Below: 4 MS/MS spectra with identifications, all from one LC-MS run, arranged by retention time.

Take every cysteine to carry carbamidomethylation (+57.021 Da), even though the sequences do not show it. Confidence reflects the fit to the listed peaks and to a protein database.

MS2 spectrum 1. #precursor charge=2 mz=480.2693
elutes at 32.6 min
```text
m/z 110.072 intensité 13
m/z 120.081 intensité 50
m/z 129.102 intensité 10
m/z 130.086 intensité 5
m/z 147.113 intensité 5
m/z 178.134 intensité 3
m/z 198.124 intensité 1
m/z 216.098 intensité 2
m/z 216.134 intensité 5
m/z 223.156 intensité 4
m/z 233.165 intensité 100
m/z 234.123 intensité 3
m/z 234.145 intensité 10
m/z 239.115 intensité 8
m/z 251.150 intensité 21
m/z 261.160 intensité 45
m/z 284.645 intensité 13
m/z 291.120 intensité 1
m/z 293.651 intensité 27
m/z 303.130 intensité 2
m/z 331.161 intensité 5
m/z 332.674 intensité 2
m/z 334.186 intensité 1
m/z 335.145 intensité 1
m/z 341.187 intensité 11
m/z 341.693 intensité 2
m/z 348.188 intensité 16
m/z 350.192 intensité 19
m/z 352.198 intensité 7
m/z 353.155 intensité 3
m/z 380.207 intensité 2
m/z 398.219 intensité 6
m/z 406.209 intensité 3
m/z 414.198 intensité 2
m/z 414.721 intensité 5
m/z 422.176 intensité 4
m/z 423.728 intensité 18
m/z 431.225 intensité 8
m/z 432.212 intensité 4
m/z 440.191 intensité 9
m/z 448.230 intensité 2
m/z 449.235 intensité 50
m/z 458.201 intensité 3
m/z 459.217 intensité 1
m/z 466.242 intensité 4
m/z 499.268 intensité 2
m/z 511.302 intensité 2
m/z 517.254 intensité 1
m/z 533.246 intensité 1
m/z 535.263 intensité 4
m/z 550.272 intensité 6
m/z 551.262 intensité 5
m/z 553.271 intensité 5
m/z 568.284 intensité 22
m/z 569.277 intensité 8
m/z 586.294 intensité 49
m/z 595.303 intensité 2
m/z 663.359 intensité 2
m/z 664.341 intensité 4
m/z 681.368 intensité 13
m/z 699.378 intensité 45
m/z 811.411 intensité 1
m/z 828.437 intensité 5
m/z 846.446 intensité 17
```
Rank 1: IFLHTNSK, probability 99%
Neutral mass: 958.524 Da
Identified fragments: a2 at 233.165 | y4 at 449.235 | immonium F at 120.081 | y5 at 586.294 | y6 at 699.378 | b2 at 261.160 | y5²⁺ at 293.651 | y5-H2O at 568.284 | internal-LH at 251.150 | y6²⁺ at 350.192 | y7²⁺ at 423.728 | y7 at 846.446 | y3 at 348.188 | y5-H2O²⁺ at 284.645 | immonium H at 110.072 | y6-H2O at 681.368 | y6-H2O²⁺ at 341.187 | y1-H2O at 129.102 | y2 at 234.145 | internal-HTNS at 440.191 | y4-H2O at 431.225 | internal-HT at 239.115 | internal-LHT at 352.198 | internal-FLH at 398.219 | y1-NH3 at 130.086 | y1 at 147.113 | y3-NH3 at 331.161 | y7-H2O at 828.437 | y2-H2O at 216.134 | y7-H2O²⁺ at 414.721 | y4-NH3 at 432.212 | internal-LH-CO at 223.156 | internal-LHTN at 466.242 | internal-HTN at 353.155 | internal-TNS at 303.130 | b4 at 511.302 | internal-TN at 216.098 | internal-FLHT at 499.268 | internal-LHT-H2O at 334.186 | internal-HTN-H2O at 335.145

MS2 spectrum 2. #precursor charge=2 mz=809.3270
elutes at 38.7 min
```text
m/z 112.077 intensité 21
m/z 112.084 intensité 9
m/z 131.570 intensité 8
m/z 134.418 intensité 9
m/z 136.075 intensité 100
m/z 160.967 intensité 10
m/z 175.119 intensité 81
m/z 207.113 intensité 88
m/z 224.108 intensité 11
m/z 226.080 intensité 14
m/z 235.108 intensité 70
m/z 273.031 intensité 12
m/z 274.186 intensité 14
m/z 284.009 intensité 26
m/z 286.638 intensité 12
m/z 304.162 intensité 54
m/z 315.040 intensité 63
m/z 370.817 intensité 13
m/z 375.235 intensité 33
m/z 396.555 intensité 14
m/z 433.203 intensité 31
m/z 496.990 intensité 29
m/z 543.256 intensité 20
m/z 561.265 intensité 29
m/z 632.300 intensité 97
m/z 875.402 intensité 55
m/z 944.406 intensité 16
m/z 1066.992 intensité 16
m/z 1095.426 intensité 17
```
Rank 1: YAM[Oxidation]SNCGWAQEER, probability 99%
Neutral mass: 1616.639 Da
Identified fragments: immonium Y at 136.075 | y5 at 632.300 | a2 at 207.113 | y1 at 175.119 | b2 at 235.108 | y7 at 875.402 | y2 at 304.162 | y3 at 433.203 | y4 at 561.265 | y4-H2O at 543.256

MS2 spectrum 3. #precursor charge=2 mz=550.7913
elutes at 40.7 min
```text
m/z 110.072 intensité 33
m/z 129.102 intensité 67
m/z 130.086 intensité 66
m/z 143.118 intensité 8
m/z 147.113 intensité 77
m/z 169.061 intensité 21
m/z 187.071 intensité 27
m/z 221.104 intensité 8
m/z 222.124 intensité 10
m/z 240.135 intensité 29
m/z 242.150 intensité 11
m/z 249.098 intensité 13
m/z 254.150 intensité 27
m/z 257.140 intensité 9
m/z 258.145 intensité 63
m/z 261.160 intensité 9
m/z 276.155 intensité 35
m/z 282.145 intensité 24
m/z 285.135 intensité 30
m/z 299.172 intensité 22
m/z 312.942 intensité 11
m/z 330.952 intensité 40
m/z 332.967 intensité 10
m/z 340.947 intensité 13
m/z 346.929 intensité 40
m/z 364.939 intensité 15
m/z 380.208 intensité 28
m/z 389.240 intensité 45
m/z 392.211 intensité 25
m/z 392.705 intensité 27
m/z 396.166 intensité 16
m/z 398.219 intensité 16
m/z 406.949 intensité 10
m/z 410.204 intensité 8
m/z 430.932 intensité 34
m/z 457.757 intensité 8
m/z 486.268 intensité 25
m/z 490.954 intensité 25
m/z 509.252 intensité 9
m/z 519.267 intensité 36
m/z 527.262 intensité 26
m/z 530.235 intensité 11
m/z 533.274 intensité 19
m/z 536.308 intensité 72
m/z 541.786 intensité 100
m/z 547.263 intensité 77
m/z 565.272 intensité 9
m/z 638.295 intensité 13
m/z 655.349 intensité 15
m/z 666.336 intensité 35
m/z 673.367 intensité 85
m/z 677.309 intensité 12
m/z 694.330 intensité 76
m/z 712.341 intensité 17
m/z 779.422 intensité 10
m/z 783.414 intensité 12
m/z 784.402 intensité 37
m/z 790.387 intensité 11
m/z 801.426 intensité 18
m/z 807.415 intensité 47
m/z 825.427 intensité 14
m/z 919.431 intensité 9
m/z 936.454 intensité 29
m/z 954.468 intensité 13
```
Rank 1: Q[Deamidated]GLQHFLEK, probability 99%
Neutral mass: 1099.568 Da
Identified fragments: prec-H2O²⁺ at 541.786 | y5 at 673.367 | b5-H2O at 547.263 | y1 at 147.113 | b6-H2O at 694.330 | y4 at 536.308 | y1-H2O at 129.102 | y1-NH3 at 130.086 | y2-H2O at 258.145 | b7-H2O at 807.415 | y3 at 389.240 | y6-NH3 at 784.402 | y2 at 276.155 | immonium H at 110.072 | internal-HF at 285.135 | b8-H2O at 936.454 | y6-NH3²⁺ at 392.705 | b2 at 187.071 | internal-HFLE at 527.262 | y6-H2O²⁺ at 392.211 | y8²⁺ at 486.268 | b3-H2O at 282.145 | internal-GLQ at 299.172 | b2-H2O at 169.061 | y6 at 801.426 | b6 at 712.341 | internal-HFL at 398.219 | b7 at 825.427 | b8 at 954.468 | y6-H2O at 783.414 | internal-LQ at 242.150 | b5 at 565.272 | internal-FL at 261.160 | internal-HF-CO at 257.140 | y7²⁺ at 457.757 | b4-H2O at 410.204

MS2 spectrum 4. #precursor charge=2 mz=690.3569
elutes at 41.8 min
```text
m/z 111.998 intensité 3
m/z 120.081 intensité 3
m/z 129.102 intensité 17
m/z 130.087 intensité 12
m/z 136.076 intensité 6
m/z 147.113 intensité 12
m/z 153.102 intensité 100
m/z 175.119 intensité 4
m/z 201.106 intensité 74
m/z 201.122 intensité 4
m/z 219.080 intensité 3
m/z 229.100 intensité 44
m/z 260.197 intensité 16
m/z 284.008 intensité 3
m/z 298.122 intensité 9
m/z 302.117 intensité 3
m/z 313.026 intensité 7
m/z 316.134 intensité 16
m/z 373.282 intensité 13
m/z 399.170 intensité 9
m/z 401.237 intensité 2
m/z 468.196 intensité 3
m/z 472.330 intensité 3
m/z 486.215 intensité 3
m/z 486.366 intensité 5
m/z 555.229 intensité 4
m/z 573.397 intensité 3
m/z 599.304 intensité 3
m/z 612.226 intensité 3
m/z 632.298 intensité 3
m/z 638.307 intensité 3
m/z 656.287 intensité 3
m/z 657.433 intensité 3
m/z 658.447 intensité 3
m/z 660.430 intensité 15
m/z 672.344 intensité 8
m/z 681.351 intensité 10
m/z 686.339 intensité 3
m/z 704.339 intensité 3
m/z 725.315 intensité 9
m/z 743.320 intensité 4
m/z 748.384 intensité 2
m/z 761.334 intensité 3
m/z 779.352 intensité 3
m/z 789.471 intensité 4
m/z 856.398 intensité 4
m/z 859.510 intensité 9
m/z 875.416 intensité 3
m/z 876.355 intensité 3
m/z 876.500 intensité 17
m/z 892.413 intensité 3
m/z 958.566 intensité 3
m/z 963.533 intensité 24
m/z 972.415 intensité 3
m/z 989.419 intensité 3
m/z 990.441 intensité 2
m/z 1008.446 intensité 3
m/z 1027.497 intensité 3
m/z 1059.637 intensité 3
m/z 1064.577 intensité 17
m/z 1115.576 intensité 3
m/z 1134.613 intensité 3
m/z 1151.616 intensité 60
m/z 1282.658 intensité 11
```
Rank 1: PMSTSSESSLIIK, probability 99%
Neutral mass: 1378.699 Da
Identified fragments: a2 at 201.106 | y11 at 1151.616 | b2 at 229.100 | y9 at 963.533 | y1-H2O at 129.102 | y10 at 1064.577 | y8 at 876.500 | y2 at 260.197 | b3 at 316.134 | y6 at 660.430 | y3 at 373.282 | y1-NH3 at 130.087 | y1 at 147.113 | y12 at 1282.658 | prec-H2O²⁺ at 681.351 | b3-H2O at 298.122 | b4-H2O at 399.170 | y4 at 486.366 | y7 at 789.471 | internal-SL at 201.122 | internal-MS at 219.080 | b10-H2O at 989.419 | y5 at 573.397 | internal-SSLI at 401.237

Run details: The sample was sourced from Homo sapiens. Peptides were generated by digestion with trypsin. For these spectra the fragmentation method was HCD.